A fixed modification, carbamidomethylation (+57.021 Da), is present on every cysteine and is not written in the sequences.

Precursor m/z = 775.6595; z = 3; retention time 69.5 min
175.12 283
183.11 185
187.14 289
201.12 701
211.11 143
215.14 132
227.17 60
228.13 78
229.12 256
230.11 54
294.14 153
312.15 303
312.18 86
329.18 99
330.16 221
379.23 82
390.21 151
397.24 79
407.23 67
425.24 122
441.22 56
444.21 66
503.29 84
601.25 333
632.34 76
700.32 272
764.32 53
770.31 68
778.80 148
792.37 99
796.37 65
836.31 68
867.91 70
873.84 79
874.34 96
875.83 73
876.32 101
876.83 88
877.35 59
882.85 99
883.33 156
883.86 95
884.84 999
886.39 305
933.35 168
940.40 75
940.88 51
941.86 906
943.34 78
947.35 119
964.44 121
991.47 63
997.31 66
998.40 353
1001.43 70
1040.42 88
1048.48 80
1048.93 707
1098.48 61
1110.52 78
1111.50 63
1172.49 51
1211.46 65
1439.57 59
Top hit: EVTINPDTTCGNDWVCEHR plus a sodium ion in place of a proton (+21.982 Da), site not determined
Conf.: 90%
Neutral mass: 2323.957 Da
Explained peaks:
175.12 283 y1
183.11 185 unassigned
187.14 289 internal TI-CO
201.12 701 a2
211.11 143 b2-H2O
215.14 132 internal TI
227.17 60 unassigned
228.13 78 internal IN
229.12 256 b2
230.11 54 unassigned
294.14 153 unassigned
312.15 303 b3-H2O
312.18 86 unassigned
329.18 99 internal TIN
330.16 221 b3
379.23 82 unassigned
390.21 151 unassigned
397.24 79 unassigned
407.23 67 unassigned
425.24 122 b4-H2O
441.22 56 y3
444.21 66 unassigned
503.29 84 unassigned
601.25 333 y4
632.34 76 unassigned
700.32 272 y5
764.32 53 unassigned
770.31 68 unassigned
778.80 148 unassigned
792.37 99 unassigned
796.37 65 unassigned
836.31 68 y13 2+
867.91 70 unassigned
873.84 79 unassigned
874.34 96 unassigned
875.83 73 y14-H2O 2+
876.32 101 unassigned
876.83 88 unassigned
877.35 59 unassigned
882.85 99 unassigned
883.33 156 unassigned
883.86 95 unassigned
884.84 999 y14 2+
886.39 305 y6
933.35 168 y15-NH3 2+
940.40 75 unassigned
940.88 51 unassigned
941.86 906 y15 2+
943.34 78 unassigned
947.35 119 unassigned
964.44 121 unassigned
991.47 63 unassigned
997.31 66 unassigned
998.40 353 y16 2+
1001.43 70 y7
1040.42 88 y17-NH3 2+
1048.48 80 unassigned
1048.93 707 y17 2+
1098.48 61 unassigned
1110.52 78 unassigned
1111.50 63 unassigned
1172.49 51 y9
1211.46 65 unassigned
1439.57 59 b13

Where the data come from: The proteins underwent trypsin digestion.